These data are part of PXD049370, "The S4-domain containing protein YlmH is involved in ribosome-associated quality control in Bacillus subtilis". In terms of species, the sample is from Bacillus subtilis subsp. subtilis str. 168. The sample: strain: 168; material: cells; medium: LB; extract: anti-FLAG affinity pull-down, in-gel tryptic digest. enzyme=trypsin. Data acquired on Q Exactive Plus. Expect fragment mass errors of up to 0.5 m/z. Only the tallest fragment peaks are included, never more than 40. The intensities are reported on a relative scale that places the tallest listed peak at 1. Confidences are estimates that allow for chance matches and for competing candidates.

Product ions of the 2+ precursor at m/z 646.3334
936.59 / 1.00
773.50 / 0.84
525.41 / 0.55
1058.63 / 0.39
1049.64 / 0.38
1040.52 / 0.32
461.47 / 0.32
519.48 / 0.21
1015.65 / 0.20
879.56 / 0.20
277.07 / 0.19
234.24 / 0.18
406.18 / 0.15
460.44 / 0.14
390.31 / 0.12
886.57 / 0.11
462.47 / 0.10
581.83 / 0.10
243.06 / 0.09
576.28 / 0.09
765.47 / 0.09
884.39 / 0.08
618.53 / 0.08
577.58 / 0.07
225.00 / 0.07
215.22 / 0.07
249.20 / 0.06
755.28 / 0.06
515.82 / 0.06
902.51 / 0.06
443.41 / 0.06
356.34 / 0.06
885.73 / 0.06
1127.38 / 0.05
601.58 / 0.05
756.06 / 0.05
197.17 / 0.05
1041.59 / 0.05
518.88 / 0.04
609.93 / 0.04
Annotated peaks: 234.24 (y2 +SK) | 390.31 (y4 +GV) | 519.48 (y5 +E) | 618.53 (y6 +V) | 765.47 (y7 +M(ox)) | 879.56 (y8 +N) | 936.59 (y9 +G) | 1049.64 (y10 +L) | 525.41 (y10++) | 581.83 (y11++ +L) | 243.06 (b2 +(ac)-SL) | 356.34 (b3 +L) | 773.50 (b7) | 902.51 (b8 +E) | 1058.63 (b10 +GV) | 884.39 (b8-H2O) | 1040.52 (b10-H2O) | 215.22 (a2)
Assignment: (ac)-SLLGNM(ox)VEGVSK
Estimated confidence: fair, 80%
Neutral mass: 1290.652 Da